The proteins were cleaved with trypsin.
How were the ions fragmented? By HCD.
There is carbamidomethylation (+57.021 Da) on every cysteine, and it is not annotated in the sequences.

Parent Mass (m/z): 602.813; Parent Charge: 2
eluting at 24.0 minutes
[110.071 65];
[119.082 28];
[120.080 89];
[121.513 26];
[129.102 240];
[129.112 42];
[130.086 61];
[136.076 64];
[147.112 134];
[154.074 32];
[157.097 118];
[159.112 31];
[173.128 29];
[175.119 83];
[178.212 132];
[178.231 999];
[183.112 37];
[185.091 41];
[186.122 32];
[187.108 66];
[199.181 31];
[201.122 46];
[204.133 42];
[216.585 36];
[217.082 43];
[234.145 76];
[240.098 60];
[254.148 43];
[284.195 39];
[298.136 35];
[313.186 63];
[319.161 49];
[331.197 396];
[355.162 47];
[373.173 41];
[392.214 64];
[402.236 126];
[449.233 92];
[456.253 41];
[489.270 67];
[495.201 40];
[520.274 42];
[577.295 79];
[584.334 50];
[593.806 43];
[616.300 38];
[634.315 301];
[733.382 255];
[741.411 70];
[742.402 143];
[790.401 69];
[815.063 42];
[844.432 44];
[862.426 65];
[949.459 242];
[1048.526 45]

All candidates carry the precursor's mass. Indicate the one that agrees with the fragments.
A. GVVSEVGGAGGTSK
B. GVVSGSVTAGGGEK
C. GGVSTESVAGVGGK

GVVSEVGGAGGTSK (A). Matched b and y ions: 12 for A, 5 for B and 2 for C.

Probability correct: 0.99
Explained peaks:
a2	129.102
y1-NH3	130.086
y1	147.112
b2	157.097
y2	234.145
int(SEVG)	373.173
y4	392.214
y5	449.233
y6	520.274
y7	577.295
p-H2O++	593.806
y8-H2O	616.300
y8	634.315
y9	733.382
y10	862.426
y11	949.459
y12	1048.526